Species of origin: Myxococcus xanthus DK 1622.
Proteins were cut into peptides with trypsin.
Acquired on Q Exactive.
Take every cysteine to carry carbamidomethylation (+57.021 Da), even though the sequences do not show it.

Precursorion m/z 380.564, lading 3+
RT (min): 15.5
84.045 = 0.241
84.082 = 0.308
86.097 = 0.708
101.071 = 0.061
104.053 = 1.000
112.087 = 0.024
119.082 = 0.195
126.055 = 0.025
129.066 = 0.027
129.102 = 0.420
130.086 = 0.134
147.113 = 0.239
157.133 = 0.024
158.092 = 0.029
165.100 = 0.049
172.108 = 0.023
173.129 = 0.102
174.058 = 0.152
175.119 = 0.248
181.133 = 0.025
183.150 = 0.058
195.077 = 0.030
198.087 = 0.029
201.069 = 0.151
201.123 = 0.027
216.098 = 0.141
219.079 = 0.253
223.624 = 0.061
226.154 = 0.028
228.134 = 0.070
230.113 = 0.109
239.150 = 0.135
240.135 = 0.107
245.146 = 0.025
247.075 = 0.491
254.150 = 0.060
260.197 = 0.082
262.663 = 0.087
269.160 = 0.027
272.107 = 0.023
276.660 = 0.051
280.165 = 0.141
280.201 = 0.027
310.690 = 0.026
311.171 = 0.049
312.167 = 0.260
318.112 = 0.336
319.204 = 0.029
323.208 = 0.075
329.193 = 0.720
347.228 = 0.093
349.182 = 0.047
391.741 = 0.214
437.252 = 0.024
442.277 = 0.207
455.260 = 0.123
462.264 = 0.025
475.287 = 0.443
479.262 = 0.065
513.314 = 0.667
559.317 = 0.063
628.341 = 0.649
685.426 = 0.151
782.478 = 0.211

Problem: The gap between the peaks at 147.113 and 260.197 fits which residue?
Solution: The separation is 113.084, consistent with leucine or isoleucine (L/I) at residue mass 113.084.

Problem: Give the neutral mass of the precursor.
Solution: Using (m/z − 1.00728) × 3, the mass is 1138.670 Da.

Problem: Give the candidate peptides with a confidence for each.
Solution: TQKPPIGASLK, probability 0.99

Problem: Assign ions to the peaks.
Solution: 147.113 = y1+, 260.197 = y2+, 347.228 = y3+, 475.287 = y5+, 685.426 = y7+, 782.478 = y8+, 391.741 = y8++, 230.113 = b2+, 455.260 = b4+, 228.134 = b4++, 276.660 = b5++, 129.102 = y1-H2O+, 130.086 = y1-NH3+, 201.123 = y4-NH3++, 437.252 = b4-H2O+, 198.087 = int. GAS-H2O, 216.098 = int. GAS, 323.208 = int. KPP, 84.045 = imm. Q-NH3, 84.082 = imm. K-NH3, 86.097 = imm. L/I, 101.071 = imm. Q
Probable second peptide in the scan: MDALPGR/2 at m/z 380.19, with 175.119 = y1+, 247.075 = b2+, 318.112 = b3+, 329.193 = y3+, 442.277 = y4+, 513.314 = y5+, 628.341 = y6+